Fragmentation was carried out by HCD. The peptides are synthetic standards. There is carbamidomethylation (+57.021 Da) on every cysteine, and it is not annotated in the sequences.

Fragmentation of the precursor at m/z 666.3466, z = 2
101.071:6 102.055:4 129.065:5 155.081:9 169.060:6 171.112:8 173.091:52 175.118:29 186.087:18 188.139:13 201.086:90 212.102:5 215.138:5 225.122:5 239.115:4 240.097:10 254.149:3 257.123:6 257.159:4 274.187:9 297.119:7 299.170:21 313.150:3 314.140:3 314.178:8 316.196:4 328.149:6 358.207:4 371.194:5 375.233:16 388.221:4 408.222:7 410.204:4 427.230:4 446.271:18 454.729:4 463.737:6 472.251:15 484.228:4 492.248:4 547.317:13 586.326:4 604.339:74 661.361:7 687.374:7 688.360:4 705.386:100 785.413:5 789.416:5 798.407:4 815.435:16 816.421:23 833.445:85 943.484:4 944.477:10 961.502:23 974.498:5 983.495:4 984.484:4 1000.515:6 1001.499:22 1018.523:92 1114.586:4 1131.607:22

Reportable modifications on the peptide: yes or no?
No, none to report.

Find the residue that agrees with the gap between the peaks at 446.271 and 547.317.
Subtraction gives 101.046, which matches the residue mass of threonine (T) (101.048).

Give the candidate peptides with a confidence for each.
AELGQQTGTATVR 0.99

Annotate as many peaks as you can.
m/z 705.386: y7
m/z 1018.523: y10
m/z 201.086: b2
m/z 833.445: y8
m/z 604.339: y6
m/z 173.091: a2
m/z 175.118: y1
m/z 961.502: y9
m/z 816.421: y8-NH3
m/z 1001.499: y10-NH3
m/z 1131.607: y11
m/z 299.170: int LGQ
m/z 446.271: y4
m/z 186.087: int GQ
m/z 815.435: y8-H2O
m/z 375.233: y3
m/z 472.251: y9-H2O^2
m/z 547.317: y5
m/z 944.477: y9-NH3
m/z 274.187: y2
m/z 171.112: int LG
m/z 687.374: y7-H2O
m/z 408.222: y8-H2O^2
m/z 101.071: immonium Q
m/z 257.123: int QQ
m/z 1000.515: y10-H2O
m/z 371.194: b4
m/z 358.207: y3-NH3
m/z 257.159: y2-NH3
m/z 943.484: y9-H2O
m/z 688.360: y7-NH3
m/z 586.326: y6-H2O
m/z 1114.586: y11-NH3
m/z 427.230: int LGQQ
m/z 102.055: immonium E

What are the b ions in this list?
b2 and b4.

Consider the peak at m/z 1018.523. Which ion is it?
The ion y10 accounts for m/z 1018.523: the last 10 residues (GQQTGTATVR), charge 1+.